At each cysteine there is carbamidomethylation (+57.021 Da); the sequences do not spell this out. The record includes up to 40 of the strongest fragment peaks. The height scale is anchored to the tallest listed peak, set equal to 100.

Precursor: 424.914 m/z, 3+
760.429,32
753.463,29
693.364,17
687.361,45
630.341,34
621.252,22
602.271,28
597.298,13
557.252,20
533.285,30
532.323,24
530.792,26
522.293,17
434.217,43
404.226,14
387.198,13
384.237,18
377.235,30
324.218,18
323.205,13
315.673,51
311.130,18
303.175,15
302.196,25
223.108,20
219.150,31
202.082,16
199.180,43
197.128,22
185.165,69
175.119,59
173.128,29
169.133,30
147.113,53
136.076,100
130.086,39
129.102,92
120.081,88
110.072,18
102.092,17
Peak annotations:
| m/z | ion |
|---|---|
| 175.119 | y1 |
| 404.226 | y3 |
| 532.323 | y4 |
| 323.205 | y5++ |
| 760.429 | y6 |
| 530.792 | y9++ |
| 387.198 | y3-NH3 |
| 185.165 | a2 |
Top candidate: VINSVDIKQTR, probability 0.99
PTMs: none; Molecular formula: C54H97N17O18; Residues the ladder does not order: V1-I2, N3-V5, Q9-T10

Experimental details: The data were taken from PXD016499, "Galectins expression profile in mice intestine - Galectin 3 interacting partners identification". Taxonomy: Mus musculus. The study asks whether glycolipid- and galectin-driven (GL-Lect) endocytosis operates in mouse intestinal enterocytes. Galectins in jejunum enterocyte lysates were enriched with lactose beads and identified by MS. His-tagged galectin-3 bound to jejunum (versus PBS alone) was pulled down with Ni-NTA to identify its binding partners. Cleaved with trypsin. The data were collected using HCD fragmentation.